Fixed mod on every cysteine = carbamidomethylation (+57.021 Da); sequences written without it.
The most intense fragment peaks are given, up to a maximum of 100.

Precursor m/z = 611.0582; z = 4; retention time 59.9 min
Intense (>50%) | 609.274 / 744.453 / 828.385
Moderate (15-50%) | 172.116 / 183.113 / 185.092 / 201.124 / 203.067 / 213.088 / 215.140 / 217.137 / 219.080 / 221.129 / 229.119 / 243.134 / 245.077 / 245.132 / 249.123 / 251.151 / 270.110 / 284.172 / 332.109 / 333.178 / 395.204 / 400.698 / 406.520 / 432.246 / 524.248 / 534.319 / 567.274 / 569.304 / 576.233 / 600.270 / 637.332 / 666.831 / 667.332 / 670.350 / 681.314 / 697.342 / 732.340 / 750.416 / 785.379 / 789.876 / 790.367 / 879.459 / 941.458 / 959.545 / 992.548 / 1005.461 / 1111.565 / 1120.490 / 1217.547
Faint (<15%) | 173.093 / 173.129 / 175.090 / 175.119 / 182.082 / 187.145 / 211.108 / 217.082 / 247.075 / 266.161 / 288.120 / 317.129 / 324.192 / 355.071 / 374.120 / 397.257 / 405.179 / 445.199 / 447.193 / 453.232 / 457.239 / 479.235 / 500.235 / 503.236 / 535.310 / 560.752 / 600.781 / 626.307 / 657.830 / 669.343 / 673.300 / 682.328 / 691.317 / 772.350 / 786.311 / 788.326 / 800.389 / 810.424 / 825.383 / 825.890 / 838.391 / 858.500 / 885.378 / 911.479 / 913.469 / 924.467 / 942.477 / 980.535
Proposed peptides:
* MANIHNFILGLPDGYDTHVGEK (prob. 0.90)
Error: +7.8 ppm | Intensity explained: 32% | Bond coverage: 14 of 21 | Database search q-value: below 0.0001 | Residues the ladder does not order: M1-N3, I4-H5, L9-G10, G14-Y15, G20-K22
Matched peaks: y3 +GEK at 333.178; y4 +V at 432.246; y5 +H at 569.304; y6 +T at 670.350; y7 +D at 785.379; y9 +GY at 1005.461; y9^2 at 503.236; y10 +D at 1120.490; y10^2 at 560.752; y11 +P at 1217.547; y11^2 at 609.274; y11^3 at 406.520; b3 +MAN at 317.129; b5 +IH at 567.274; b6 +N at 681.314; b7 +F at 828.385; b8 +I at 941.458; b10 +LG at 1111.565; y11-H2O^2 at 600.270; a2 at 175.090; a7 at 800.389; a8 at 913.469; int PDG at 270.110; int THVG at 395.204; int NIHN at 479.235
Probably co-isolated: MLSDELTADMDEETNPLHLHK (4+, m/z 610.54): b2 at 245.132; y2 at 284.172; y3 at 397.257; b4 at 447.193; y4 at 534.319; b5 at 576.233; y6 at 744.453; b7 at 790.367; y7 at 858.500; y8 at 959.545

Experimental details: Proteolysis was carried out with trypsin. Tandem mass spectra were obtained by HCD.